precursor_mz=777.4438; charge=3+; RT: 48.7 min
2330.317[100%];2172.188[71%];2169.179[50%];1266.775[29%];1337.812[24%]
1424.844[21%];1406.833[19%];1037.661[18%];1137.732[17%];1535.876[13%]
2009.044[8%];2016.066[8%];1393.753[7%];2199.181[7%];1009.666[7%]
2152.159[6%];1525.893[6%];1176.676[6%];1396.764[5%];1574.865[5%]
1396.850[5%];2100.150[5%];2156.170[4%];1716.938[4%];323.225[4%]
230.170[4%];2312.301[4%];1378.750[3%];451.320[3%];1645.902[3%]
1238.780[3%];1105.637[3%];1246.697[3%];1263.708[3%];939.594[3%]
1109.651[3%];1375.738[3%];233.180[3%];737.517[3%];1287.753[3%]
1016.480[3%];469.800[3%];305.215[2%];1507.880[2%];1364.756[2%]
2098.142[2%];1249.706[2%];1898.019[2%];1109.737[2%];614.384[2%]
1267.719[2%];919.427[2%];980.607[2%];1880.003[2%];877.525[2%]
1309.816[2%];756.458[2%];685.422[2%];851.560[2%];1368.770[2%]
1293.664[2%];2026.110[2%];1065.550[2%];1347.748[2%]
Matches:
1. [+304.2071]-K[+304.2071]NSVVEASEAAYK[+304.2071] with a sodium ion in place of a proton (+21.982 Da); the site is not settled, probability 40%
Labelled peaks:
2330.32 → p
1037.66 → b(4)
1009.67 → a(4)
1574.87 → b(9)
1716.94 → b(11)
451.32 → y(1)
1645.90 → b(10)
737.52 → b(1)
1287.75 → b(6)
469.80 → b(3)²⁺
305.22 → cleaved tag
614.38 → y(2)
1880.00 → b(12)
756.46 → y(4)
685.42 → y(3)
851.56 → b(2)
1293.66 → y(9)

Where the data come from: The sample was obtained from Rattus norvegicus. Sample conditions: material: hippocampus; time: aged (70 weeks old at start); tmt mix: ethanol gavage and water gavage rats; fraction: 7. The enzyme used for digestion was trypsin. Measured on Q Exactive HF.